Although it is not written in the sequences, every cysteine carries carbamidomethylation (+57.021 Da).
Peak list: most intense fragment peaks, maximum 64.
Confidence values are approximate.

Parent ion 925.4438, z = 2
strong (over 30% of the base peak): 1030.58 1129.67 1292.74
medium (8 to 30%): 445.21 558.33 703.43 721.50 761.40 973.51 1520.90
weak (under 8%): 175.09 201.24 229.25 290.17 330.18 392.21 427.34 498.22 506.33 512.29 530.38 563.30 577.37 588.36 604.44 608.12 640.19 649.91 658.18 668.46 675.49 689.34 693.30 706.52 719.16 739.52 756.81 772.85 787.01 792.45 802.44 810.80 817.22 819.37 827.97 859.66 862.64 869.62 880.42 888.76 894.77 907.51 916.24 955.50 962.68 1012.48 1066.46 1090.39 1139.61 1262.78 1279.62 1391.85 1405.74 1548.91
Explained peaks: y10 = 1030.58, y11 = 1129.67, y12 = 1292.74, y9 = 973.51, y7 = 761.40, b4 = 445.21, b5 = 558.33, b6 = 721.50, b6-H2O = 703.43, y14 = 1520.90, y13 = 1405.74, b3 = 330.18, a7 = 792.45, b7-H2O = 802.44, y10-H2O = 1012.48, y5 = 577.37, y2 = 290.17, b2 = 229.25, b4-H2O = 427.34, y9-H2O = 955.50, a5 = 530.38, a2 = 201.24, y1 = 175.09, y4 = 506.33
ID: DLTDLYVGPDALATDDR
Certainty: very strong, 99%
PTMs: none; Formula: C79H124N20O31; Theoretical neutral mass: 1848.8741 Da; Bond coverage: 12 of 16; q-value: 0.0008; Precursor neutral mass: 1848.873 Da; Stretches of unproven order: D1-L2, P9-D10, A11-L12, T14-D15

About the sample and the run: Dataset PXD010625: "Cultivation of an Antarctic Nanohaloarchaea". Proteins were proteolysed with trypsin. Acquisition instrument: Orbitrap Fusion Lumos. Low-resolution MS/MS; allow 0.5 m/z on fragment masses.